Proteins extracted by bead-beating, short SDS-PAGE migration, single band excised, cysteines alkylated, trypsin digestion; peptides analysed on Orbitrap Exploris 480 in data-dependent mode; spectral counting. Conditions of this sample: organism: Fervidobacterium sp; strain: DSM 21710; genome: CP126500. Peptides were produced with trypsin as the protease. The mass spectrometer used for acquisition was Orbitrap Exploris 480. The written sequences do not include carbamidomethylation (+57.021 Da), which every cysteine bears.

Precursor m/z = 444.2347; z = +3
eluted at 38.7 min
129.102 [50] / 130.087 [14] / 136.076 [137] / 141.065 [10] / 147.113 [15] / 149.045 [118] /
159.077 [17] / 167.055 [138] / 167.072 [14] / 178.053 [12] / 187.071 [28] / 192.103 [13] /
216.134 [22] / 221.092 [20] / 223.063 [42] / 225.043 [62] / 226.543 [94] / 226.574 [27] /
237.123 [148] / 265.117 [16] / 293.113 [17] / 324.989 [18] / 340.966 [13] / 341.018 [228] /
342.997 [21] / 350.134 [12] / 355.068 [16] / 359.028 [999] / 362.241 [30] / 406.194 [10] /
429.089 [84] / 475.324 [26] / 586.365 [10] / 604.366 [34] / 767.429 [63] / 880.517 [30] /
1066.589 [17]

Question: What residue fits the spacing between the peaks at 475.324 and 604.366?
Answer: The spacing comes out at 129.042. That corresponds to glutamate (E), residue mass 129.043.

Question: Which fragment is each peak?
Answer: y1 at 147.113 | y3 at 362.241 | y4 at 475.324 | y5 at 604.366 | y6 at 767.429 | y7 at 880.517 | y9 at 1066.589 | b2 at 265.117 | y1-H2O at 129.102 | y1-NH3 at 130.087 | y5-H2O at 586.365 | a2 at 237.123 | int. YGE at 350.134 | immonium Y at 136.076

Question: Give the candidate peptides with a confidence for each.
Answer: TYGEIYELSKK
Confidence: very high

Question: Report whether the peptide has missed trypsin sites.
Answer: Cleavage did not occur after K10; the total is 1.

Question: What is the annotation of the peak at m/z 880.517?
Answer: The identity of the m/z 880.517 peak is y7: the last 7 residues (IYELSKK), charge 1+.

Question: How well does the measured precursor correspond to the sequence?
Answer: Against the calculated m/z of 444.2345, the error is +0.5 ppm.

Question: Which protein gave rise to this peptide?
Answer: Sugar ABC transporter substrate-binding protein (JM64_06120, A0A172T3P0, Fervidobacterium pennivorans), residues 159 to 169; the same sequence is also encoded elsewhere (other genes: 1).